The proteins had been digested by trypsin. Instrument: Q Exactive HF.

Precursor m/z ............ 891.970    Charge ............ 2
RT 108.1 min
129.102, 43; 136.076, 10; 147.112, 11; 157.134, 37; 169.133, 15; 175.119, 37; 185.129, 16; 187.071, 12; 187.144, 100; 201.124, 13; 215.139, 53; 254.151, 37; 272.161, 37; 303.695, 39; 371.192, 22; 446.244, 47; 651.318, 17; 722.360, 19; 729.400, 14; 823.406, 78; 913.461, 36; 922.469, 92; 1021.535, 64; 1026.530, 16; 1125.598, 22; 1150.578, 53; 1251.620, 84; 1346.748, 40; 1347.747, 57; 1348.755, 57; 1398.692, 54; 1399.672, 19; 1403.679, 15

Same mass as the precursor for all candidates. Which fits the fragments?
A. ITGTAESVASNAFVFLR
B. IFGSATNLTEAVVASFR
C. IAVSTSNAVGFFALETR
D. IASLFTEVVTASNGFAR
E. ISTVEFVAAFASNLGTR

Answer: D

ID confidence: confident
Peak identities:
* 157.134 = a2
* 175.119 = y1
* 185.129 = b2
* 201.124 = internal SL
* 254.151 = b3-H2O
* 272.161 = b3
* 651.318 = y6
* 722.360 = y7
* 823.406 = y8
* 922.469 = y9
* 1021.535 = y10
* 1150.578 = y11
* 1251.620 = y12
* 1398.692 = y13